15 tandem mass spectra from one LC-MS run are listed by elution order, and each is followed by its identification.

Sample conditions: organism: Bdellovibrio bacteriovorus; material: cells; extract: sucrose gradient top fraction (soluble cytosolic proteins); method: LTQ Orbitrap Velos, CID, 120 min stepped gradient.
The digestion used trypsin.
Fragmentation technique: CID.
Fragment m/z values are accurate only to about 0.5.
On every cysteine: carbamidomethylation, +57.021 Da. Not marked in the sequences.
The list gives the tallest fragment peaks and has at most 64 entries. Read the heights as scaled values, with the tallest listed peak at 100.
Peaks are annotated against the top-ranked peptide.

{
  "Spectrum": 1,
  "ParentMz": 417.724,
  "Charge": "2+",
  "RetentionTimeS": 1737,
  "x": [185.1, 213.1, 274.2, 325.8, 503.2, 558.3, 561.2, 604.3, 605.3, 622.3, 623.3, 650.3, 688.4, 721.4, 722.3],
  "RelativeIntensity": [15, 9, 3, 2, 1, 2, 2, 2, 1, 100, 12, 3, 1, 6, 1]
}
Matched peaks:
185.1 a2
213.1 b2
274.2 y5-H2O^2
604.3 y6-H2O
622.3 y6
623.3 y6 13C
688.4 b7
721.4 y7
722.3 y7 13C
Proposed peptide: LVGM[Oxidation]EAAK (prob. 0.90)
Cleavages seen: 3 of 7
Protein's organism: Bdellovibrio bacteriovorus

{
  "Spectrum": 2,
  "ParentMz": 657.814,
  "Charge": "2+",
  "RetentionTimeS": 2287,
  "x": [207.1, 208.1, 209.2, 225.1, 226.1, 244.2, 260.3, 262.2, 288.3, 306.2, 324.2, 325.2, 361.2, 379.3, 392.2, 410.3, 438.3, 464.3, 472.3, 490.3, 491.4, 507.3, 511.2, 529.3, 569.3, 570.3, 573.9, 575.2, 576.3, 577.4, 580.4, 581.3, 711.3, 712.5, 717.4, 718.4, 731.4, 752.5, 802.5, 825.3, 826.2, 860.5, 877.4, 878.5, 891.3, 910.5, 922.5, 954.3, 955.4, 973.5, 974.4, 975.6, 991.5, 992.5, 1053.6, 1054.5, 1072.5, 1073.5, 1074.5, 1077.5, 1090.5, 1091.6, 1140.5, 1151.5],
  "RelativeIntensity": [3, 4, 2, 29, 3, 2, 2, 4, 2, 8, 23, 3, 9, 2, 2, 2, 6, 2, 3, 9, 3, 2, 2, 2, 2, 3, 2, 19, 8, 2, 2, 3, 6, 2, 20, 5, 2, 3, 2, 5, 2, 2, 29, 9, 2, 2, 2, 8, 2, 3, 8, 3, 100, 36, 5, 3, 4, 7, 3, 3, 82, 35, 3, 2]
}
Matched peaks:
207.1 b2-H2O
208.1 b2-NH3
225.1 b2
244.2 y2-H2O
262.2 y2
306.2 b3-H2O
324.2 b3
361.2 y3
438.3 b4
472.3 y4-H2O
490.3 y4
491.4 y4 13C
570.3 a5
581.3 b5-NH3
711.3 b6
712.5 b6 13C
717.4 y6
718.4 y6 13C
825.3 b7
826.2 b7 13C
877.4 y7
878.5 y7 13C
954.3 b8
955.4 b8 13C
973.5 y8-H2O
974.4 y8-NH3
975.6 y8-NH3 13C
991.5 y8
992.5 y8 13C
1053.6 b9
1054.5 b9 13C
1072.5 y9-H2O
1073.5 y9-NH3
1074.5 y9-NH3 13C
1090.5 y9
1091.6 y9 13C
1140.5 b10
Proposed peptide: SHVNCLNEVSR (prob. 0.99)
Cleavages seen: 9 of 10
Protein's organism: Bdellovibrio bacteriovorus

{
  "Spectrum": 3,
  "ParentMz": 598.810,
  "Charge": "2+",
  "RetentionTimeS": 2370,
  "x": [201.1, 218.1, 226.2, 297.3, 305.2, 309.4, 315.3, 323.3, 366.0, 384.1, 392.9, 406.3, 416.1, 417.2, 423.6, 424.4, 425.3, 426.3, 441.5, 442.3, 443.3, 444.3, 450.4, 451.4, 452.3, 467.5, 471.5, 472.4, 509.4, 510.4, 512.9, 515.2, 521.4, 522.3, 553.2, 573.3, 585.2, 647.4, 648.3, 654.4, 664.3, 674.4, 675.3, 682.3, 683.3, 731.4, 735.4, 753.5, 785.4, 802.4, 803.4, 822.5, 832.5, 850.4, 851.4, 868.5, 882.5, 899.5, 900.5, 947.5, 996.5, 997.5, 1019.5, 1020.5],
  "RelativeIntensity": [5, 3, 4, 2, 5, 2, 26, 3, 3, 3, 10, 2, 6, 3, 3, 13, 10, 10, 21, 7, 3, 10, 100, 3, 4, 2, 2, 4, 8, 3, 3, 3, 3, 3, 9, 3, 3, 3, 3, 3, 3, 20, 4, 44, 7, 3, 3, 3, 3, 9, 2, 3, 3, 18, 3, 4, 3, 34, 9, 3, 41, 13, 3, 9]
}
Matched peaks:
218.1 y2
297.3 y3-H2O
315.3 y3
392.9 y7-H2O^2
441.5 y8-H2O^2
444.3 y4
450.4 y8^2
573.3 y5
674.4 y6
675.3 y6 13C
735.4 b7-H2O
753.5 b7
785.4 y7-NH3
802.4 y7
803.4 y7 13C
899.5 y8
900.5 y8 13C
996.5 y9
997.5 y9 13C
Proposed peptide: VTPPQTEEPAK (prob. 0.99)
Cleavages seen: 8 of 10
Protein's organism: Bdellovibrio bacteriovorus

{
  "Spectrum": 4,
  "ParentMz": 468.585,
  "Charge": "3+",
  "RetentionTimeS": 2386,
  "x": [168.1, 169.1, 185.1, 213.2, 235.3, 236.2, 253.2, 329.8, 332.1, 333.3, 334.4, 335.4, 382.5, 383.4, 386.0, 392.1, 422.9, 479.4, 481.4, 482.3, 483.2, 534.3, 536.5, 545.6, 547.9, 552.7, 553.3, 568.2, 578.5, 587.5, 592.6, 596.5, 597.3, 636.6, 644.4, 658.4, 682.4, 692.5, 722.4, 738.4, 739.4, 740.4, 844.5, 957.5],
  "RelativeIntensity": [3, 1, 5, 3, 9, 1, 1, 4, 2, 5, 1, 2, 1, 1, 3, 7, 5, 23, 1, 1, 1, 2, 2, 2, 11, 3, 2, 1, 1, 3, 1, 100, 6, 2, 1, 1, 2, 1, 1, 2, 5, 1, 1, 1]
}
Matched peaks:
185.1 a2
213.2 b2
235.3 y4^2
329.8 y6^2
333.3 y3
422.9 y8^2
479.4 y9^2
547.9 y10^2
553.3 y5-H2O
587.5 y11-H2O^2
596.5 y11^2
Proposed peptide: VLPHLGESTHGRT (prob. 0.99)
Cleavages seen: 7 of 12
Protein's organism: Bdellovibrio bacteriovorus

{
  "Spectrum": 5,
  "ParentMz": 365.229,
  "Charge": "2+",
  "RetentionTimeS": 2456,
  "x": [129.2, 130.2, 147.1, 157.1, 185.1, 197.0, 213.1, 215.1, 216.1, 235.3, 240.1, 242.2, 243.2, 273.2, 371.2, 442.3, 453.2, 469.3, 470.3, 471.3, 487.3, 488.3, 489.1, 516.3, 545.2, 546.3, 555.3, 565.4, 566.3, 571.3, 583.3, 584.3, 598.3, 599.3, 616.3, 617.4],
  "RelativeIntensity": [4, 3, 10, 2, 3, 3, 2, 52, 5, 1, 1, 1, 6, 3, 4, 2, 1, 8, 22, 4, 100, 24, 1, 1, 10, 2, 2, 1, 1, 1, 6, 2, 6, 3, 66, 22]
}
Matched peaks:
129.2 y1-H2O
147.1 y1
185.1 b2
243.2 y2-NH3
273.2 y5^2
470.3 b5 or y4-H2O
488.3 y4
545.2 y5
546.3 y5 13C
583.3 b6
584.3 b6 13C
598.3 y6-H2O
616.3 y6
617.4 y6 13C
Proposed peptide: IAGDLLK (prob. 0.90)
Cleavages seen: 4 of 6

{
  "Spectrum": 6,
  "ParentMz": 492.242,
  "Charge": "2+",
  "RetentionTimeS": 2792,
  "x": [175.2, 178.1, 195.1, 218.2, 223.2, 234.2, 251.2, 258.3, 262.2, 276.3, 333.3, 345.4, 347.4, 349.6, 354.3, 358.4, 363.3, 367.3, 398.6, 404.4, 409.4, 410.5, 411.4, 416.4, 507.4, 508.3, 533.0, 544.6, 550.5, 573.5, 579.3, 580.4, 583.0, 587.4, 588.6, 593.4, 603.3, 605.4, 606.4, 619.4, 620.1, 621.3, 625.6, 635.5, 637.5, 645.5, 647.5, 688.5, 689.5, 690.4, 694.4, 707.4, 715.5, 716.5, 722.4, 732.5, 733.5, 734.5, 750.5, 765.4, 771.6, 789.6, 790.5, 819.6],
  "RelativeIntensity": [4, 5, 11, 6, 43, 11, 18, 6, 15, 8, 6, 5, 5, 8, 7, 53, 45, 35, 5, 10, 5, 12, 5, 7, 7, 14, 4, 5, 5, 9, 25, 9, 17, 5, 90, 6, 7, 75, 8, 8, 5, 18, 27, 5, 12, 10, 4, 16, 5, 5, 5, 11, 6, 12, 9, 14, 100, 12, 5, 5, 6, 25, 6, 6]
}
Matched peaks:
175.2 y1
223.2 a2
234.2 b2-NH3
251.2 b2
262.2 y2
358.4 y6-H2O^2
363.3 y3
367.3 y6^2
508.3 b4
587.4 y5-H2O
603.3 b5-H2O
605.4 y5
606.4 y5 13C
621.3 b5
715.5 y6-H2O
716.5 y6-NH3
722.4 b6
733.5 y6
734.5 y6 13C
Proposed peptide: SYQELTSR (prob. 0.99)
Cleavages seen: 6 of 7
Protein's organism: Bdellovibrio bacteriovorus

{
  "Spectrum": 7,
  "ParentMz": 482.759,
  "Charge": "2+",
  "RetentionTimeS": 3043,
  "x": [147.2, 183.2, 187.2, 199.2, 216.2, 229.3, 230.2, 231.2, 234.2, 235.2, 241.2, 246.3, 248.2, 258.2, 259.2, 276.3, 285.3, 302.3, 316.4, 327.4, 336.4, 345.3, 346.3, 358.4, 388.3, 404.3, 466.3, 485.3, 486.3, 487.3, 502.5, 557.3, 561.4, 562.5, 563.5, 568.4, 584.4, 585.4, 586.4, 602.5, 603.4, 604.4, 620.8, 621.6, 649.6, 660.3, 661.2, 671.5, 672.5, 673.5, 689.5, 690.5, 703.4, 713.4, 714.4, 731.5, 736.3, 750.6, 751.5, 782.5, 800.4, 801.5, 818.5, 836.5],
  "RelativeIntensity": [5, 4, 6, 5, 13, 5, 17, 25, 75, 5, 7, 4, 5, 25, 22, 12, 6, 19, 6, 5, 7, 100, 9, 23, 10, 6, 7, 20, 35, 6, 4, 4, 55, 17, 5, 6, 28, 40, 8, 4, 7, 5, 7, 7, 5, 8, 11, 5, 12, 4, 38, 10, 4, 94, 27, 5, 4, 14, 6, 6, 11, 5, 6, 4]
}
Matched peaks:
147.2 y1
216.2 y2-H2O
234.2 y2
248.2 a2
258.2 b2-H2O
276.3 b2
345.3 y6^2
404.3 b3
485.3 b4-H2O
486.3 b4-NH3
487.3 b4-NH3 13C
561.4 y5
562.5 y5 13C
584.4 b5-H2O
585.4 b5-NH3
586.4 b5-NH3 13C
602.5 b5
671.5 y6-H2O
672.5 y6-NH3
673.5 y6-NH3 13C
689.5 y6
690.5 y6 13C
713.4 b6-H2O
731.5 b6
800.4 b7-H2O
836.5 y7
Proposed peptide: QFQVVESK (prob. 0.99)
Cleavages seen: 6 of 7

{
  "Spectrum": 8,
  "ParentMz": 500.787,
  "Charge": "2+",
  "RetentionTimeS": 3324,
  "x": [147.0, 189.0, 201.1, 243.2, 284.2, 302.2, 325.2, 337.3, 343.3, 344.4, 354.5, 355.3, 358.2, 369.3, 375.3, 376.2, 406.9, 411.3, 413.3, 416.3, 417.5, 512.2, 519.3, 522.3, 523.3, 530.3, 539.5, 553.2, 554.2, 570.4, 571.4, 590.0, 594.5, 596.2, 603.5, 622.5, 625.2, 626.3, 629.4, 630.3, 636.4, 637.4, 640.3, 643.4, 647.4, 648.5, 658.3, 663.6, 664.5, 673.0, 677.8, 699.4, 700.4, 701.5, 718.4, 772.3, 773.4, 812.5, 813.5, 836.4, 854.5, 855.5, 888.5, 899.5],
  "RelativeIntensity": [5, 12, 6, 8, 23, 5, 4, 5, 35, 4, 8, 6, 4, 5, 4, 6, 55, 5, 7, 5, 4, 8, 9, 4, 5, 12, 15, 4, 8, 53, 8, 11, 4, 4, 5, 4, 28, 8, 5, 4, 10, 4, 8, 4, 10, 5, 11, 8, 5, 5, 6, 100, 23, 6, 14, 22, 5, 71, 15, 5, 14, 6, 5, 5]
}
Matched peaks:
147.0 y1
189.0 b2
284.2 b3-H2O
302.2 b3
325.2 y3-H2O
343.3 y3
406.9 y7^2
413.3 b4-H2O
512.2 b5-H2O
530.3 b5
570.4 y5
571.4 y5 13C
640.3 b6-H2O
658.3 b6
699.4 y6
700.4 y6 13C
812.5 y7
813.5 y7 13C
836.4 b8-H2O
854.5 b8
855.5 b8 13C
899.5 y8
Proposed peptide: TSIEVQPVK (prob. 0.99)
Cleavages seen: 7 of 8
Protein's organism: Bdellovibrio bacteriovorus

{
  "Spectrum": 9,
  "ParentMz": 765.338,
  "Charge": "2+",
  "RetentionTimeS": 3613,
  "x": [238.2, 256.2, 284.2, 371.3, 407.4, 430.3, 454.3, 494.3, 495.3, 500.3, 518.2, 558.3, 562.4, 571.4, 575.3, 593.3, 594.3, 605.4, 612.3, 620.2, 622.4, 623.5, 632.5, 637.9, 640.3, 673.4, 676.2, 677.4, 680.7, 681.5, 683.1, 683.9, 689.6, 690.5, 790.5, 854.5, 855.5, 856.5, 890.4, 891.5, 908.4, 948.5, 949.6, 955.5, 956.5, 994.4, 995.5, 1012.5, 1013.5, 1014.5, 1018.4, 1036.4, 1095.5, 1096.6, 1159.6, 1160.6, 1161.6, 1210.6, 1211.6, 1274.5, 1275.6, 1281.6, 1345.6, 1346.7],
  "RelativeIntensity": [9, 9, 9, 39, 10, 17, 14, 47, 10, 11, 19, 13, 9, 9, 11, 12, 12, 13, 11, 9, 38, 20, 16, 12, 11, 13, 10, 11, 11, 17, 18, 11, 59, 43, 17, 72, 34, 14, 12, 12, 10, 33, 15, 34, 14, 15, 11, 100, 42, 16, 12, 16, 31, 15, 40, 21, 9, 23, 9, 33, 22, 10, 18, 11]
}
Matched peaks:
238.2 b3-H2O
256.2 b3
371.3 b4
407.4 y3
494.3 y4
495.3 y4 13C
500.3 b5-H2O
518.2 b5
575.3 b6
622.4 y5
623.5 y5 13C
637.9 y11^2
673.4 y12^2
676.2 b7
854.5 y7
855.5 y7 13C
890.4 b9-H2O
908.4 b9
955.5 y8
956.5 y8 13C
1012.5 y9
1013.5 y9 13C
1018.4 b10-H2O
1036.4 b10
1159.6 y10
1160.6 y10 13C
1274.5 y11
1275.6 y11 13C
1345.6 y12
1346.7 y12 13C
Proposed peptide: SPADM[Oxidation]GTTMQSM[Oxidation]LK (prob. 0.99)
Cleavages seen: 9 of 13
Protein's organism: Bdellovibrio bacteriovorus

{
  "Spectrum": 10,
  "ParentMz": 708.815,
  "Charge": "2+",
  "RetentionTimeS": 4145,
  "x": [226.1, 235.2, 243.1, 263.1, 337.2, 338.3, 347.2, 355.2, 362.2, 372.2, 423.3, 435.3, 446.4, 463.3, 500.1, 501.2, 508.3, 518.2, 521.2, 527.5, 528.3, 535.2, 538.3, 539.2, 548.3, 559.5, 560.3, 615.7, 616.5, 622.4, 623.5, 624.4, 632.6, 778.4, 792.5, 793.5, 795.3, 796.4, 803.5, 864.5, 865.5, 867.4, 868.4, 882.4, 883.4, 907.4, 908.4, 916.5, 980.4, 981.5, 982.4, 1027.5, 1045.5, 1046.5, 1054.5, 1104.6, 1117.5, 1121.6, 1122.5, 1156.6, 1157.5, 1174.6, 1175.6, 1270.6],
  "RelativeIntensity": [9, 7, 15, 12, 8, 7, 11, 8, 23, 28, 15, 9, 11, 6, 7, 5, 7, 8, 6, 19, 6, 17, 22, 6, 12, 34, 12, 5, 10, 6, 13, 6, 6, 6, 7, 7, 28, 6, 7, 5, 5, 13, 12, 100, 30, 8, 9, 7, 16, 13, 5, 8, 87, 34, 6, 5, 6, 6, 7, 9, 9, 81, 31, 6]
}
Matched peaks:
226.1 b2-NH3
243.1 b2
355.2 b3-NH3
372.2 b3
423.3 y3
518.2 b4-NH3
521.2 y4-NH3
535.2 b4
538.3 y4
539.2 y4 13C
622.4 b5
778.4 y6-NH3
795.3 y6
796.4 y6 13C
864.5 y7-H2O
882.4 y7
883.4 y7 13C
1027.5 y8-H2O
1045.5 y8
1046.5 y8 13C
1156.6 y9-H2O
1174.6 y9
1175.6 y9 13C
1270.6 b10
Proposed peptide: NQEYSQEDYLK (prob. 0.99)
Cleavages seen: 7 of 10
Protein's organism: Bdellovibrio bacteriovorus

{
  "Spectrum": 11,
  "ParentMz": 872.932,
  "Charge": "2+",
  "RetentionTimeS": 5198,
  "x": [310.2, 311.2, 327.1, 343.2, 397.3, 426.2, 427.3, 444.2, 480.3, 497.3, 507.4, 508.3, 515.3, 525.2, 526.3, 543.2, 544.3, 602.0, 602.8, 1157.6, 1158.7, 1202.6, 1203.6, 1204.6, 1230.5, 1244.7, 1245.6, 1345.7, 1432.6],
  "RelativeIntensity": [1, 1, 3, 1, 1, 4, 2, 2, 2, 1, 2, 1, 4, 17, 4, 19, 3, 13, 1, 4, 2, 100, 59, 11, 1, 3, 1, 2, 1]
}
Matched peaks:
426.2 b4-H2O
444.2 b4
525.2 b5-H2O
543.2 b5
602.0 y11^2
1202.6 y11
1203.6 y11 13C
Proposed peptide: VDQTVPPMAQYPAAEK (prob. 0.90)
Cleavages seen: 2 of 15
Protein's organism: Bdellovibrio bacteriovorus

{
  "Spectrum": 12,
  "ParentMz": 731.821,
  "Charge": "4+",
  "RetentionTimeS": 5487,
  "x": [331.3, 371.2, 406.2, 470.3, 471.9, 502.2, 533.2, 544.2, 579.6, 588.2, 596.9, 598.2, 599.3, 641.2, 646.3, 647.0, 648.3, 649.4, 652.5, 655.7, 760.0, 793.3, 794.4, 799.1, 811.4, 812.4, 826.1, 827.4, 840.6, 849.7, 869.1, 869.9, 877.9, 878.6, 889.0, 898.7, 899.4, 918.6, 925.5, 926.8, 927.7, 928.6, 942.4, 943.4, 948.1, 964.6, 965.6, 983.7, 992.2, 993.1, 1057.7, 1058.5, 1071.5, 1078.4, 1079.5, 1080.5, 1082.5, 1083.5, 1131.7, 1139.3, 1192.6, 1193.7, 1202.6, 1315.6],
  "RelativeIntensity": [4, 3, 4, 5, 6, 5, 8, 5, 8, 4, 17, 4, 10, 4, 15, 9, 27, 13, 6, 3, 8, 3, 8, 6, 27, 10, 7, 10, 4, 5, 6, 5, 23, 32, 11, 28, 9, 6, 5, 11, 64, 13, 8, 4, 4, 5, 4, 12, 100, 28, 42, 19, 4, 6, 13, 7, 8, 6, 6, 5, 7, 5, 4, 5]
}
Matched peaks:
406.2 y7^2
470.3 b4-H2O
471.9 y8^2
533.2 y5
646.3 a6
648.3 y6
649.4 y6 13C
760.0 b20^3
793.3 y7-H2O
794.4 y7-NH3
799.1 b14^2
811.4 y7
812.4 y7 13C
827.4 b22^3
877.9 b16^2
889.0 b24^3
925.5 y8-NH3
927.7 b17^2
942.4 y8
943.4 y8 13C
992.2 b18^2
1057.7 b19^2
1071.5 y9
1139.3 b20^2
1192.6 b11-NH3
1193.7 b11-NH3 13C
Proposed peptide: KFDPADPYSTSHYSTGVEMYDSQGNK (prob. 0.90)
Cleavages seen: 9 of 25
Protein's organism: Bdellovibrio bacteriovorus

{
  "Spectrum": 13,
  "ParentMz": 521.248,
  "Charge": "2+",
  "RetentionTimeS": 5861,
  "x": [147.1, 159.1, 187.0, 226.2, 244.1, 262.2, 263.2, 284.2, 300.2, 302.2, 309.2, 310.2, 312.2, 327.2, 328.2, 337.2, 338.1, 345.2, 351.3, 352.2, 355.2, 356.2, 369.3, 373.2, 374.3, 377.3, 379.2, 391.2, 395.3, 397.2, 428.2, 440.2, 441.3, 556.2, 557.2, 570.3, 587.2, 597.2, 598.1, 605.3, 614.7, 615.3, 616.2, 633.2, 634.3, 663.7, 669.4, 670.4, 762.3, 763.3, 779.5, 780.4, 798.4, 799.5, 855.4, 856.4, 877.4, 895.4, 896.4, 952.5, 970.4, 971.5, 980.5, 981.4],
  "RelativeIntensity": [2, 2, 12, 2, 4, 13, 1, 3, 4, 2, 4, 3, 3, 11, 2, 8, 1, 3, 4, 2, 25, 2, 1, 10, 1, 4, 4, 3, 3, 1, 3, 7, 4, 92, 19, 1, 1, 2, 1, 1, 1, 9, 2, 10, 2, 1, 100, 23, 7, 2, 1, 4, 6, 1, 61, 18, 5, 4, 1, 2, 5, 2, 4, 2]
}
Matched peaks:
147.1 y1
159.1 a2
187.0 b2
226.2 b3-H2O
262.2 y2
345.2 a4
355.2 b4-H2O
356.2 b4-H2O 13C
373.2 b4
374.3 b4 13C
391.2 y3-H2O
428.2 y7^2
556.2 y4
557.2 y4 13C
615.3 b6-H2O
616.2 b6-H2O 13C
633.2 b6
634.3 b6 13C
669.4 y5
670.4 y5 13C
762.3 b7-H2O
763.3 b7-H2O 13C
798.4 y6
799.5 y6 13C
855.4 y7
856.4 y7 13C
877.4 b8-H2O
895.4 b8
896.4 b8 13C
970.4 y8
971.5 y8 13C
Proposed peptide: ADGELFFDK (prob. 0.99)
Cleavages seen: 8 of 8
Protein's organism: Bdellovibrio bacteriovorus

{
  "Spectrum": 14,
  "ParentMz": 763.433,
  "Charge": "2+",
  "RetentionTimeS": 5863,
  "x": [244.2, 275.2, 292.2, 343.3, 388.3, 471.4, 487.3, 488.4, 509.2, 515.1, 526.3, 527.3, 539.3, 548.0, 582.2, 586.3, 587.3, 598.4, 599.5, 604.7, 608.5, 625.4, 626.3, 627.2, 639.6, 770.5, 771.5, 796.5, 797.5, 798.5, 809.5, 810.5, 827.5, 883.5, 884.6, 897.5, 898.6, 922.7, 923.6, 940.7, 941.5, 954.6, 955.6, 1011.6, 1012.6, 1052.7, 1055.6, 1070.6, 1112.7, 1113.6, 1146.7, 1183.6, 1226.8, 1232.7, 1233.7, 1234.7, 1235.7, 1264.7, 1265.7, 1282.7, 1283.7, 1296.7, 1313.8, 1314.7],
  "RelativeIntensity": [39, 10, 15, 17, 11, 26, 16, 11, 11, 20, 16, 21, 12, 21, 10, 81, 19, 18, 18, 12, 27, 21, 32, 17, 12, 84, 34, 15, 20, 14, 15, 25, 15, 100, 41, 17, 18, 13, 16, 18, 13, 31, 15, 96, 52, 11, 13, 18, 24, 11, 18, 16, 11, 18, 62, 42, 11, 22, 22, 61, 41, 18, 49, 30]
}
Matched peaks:
244.2 y2
343.3 y3
471.4 y4
487.3 a5
586.3 y5
587.3 y5 13C
625.4 b7-H2O
626.3 b7-NH3
770.5 y7
771.5 y7 13C
809.5 b9-H2O
810.5 b9-NH3
827.5 b9
883.5 y8
884.6 y8 13C
923.6 b10-NH3
940.7 b10
941.5 b10 13C
954.6 y9
955.6 y9 13C
1011.6 y10
1012.6 y10 13C
1055.6 b11
1112.7 y11
1113.6 y11 13C
1183.6 b12
1226.8 y12
1264.7 b13-H2O
1265.7 b13-NH3
1282.7 b13
1283.7 b13 13C
1296.7 y13-NH3
1313.8 y13
1314.7 y13 13C
Proposed peptide: IVSNTGALALDQVPK (prob. 0.99)
Cleavages seen: 12 of 14
Protein's organism: Bdellovibrio bacteriovorus

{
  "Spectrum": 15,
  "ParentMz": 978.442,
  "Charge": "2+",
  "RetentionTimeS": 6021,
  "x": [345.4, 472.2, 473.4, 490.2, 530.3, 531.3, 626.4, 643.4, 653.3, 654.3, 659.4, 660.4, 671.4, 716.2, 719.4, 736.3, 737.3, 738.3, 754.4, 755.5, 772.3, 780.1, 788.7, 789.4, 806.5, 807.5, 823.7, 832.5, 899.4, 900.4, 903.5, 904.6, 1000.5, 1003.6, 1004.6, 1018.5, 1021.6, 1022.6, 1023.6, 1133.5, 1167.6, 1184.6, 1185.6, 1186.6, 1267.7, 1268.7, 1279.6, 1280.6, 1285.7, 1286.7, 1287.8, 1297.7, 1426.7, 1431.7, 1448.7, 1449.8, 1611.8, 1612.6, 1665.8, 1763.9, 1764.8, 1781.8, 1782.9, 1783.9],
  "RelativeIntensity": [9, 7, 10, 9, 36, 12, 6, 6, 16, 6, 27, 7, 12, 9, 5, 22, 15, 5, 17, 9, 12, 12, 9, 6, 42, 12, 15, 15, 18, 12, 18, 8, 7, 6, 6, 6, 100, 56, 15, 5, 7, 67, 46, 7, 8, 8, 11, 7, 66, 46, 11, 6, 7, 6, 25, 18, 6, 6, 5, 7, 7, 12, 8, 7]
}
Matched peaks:
345.4 y3
473.4 y4
490.2 b4-H2O
530.3 y5
531.3 y5 13C
653.3 b5-H2O
659.4 y6
660.4 y6 13C
671.4 b5
754.4 b6-H2O
755.5 b6-H2O 13C
772.3 b6
780.1 y13-H2O^2
789.4 y7-NH3
806.5 y7
807.5 y7 13C
823.7 y14-H2O^2
832.5 y14^2
903.5 y8-NH3
904.6 y8-NH3 13C
1003.6 y9-H2O
1018.5 b8-H2O
1021.6 y9
1022.6 y9 13C
1133.5 b9-NH3
1167.6 y10-NH3
1184.6 y10
1185.6 y10 13C
1267.7 y11-H2O
1268.7 y11-NH3
1279.6 b10-H2O
1285.7 y11
1286.7 y11 13C
1297.7 b10
1426.7 b11
1431.7 y12-NH3
1448.7 y12
1449.8 y12 13C
1611.8 b13
1665.8 b14-NH3
1763.9 b15-H2O
1781.8 b15
1782.9 b15 13C
Proposed peptide: EYSQYTYTNFEGQAVR (prob. 0.99)
Cleavages seen: 11 of 15
Protein's organism: Bdellovibrio bacteriovorus